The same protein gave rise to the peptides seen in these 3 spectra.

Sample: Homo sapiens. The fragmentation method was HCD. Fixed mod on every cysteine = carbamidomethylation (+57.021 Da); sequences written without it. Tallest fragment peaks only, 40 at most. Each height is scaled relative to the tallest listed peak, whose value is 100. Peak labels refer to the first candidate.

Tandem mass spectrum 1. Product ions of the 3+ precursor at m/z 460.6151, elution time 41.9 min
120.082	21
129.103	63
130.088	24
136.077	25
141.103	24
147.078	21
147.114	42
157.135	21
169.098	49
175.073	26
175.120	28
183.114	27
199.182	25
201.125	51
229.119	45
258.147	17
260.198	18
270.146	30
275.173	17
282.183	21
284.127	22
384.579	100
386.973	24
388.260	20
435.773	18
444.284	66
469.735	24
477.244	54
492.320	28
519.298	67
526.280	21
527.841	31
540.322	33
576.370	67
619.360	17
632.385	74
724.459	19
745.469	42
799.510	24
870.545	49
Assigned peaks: y1+ +K (147.114), y2+ +L (260.198), y4+ +PS (444.284), y7+ +NLK (799.510), y8+ +A (870.545), y8++ (435.773), y9++ +I (492.320), y10++ +A (527.841), y11++ +P (576.370), y11+++ (384.579), b2+ +ID (229.119), y1-H2O+ (129.103), y1-NH3+ (130.088), a2+ (201.125), int PAI (282.183), int DPA (284.127)
ID: IDPAIANLKPSLK, secure

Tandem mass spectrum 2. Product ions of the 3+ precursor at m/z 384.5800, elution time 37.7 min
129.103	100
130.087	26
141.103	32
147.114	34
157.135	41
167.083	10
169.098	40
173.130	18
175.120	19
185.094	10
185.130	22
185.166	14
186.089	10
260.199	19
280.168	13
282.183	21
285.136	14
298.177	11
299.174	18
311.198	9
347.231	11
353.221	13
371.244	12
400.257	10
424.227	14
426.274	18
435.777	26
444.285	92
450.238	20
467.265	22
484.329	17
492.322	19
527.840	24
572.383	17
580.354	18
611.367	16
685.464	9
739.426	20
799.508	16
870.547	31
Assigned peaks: y1+ +K (147.114), y2+ +L (260.199), y3+ +S (347.231), y4+ +P (444.285), y5+ +K (572.383), y6+ +L (685.464), y7+ +N (799.508), y7++ (400.257), y8+ +A (870.547), y8++ (435.777), y9++ +I (492.322), y10++ +A (527.840), b2+ +PA (169.098), b3+ +I (282.183), b4+ +A (353.221), b5+ +N (467.265), b6+ +L (580.354), y1-H2O+ (129.103), y1-NH3+ (130.087), y4-H2O+ (426.274), b5-NH3+ (450.238), a2+ (141.103), int AI-CO (157.135), int PS-H2O (167.083), int PS (185.094), int AI (185.130), int AN (186.089), int PSL-H2O (280.168), int PSL (298.177), int IAN (299.174)
ID: PAIANLKPSLK, secure

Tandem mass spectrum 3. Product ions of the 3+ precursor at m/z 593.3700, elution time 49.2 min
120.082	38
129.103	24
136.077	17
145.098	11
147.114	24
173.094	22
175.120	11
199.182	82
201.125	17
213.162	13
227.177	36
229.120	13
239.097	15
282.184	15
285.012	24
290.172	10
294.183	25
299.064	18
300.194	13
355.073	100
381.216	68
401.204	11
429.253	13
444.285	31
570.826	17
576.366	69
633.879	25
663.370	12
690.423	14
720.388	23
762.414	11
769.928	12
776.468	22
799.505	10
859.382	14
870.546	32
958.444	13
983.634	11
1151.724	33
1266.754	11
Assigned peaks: y1+ +K (147.114), y4+ +PSL (444.285), y7+ +NLK (799.505), y8+ +A (870.546), y9+ +I (983.634), y11+ +PA (1151.724), y11++ (576.366), y12+ +D (1266.754), y12++ (633.879), y13++ +I (690.423), y15++ +TA (776.468), b2+ +IL (227.177), y1-H2O+ (129.103), a2+ (199.182), int TA-CO (145.098), int TA (173.094), int SL (201.125), int ID (229.120), int PAI (282.184), int TAID (401.204)
ID: ILTAIDPAIANLKPSLK, secure

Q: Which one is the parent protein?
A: Protein eva-1 homolog C (EVA1C, P58658).

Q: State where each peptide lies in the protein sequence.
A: ILTAIDPAIANLKPSLK (264-280), IDPAIANLKPSLK (268-280), PAIANLKPSLK (270-280).

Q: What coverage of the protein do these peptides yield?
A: 17 of 441 residues, which is 4%.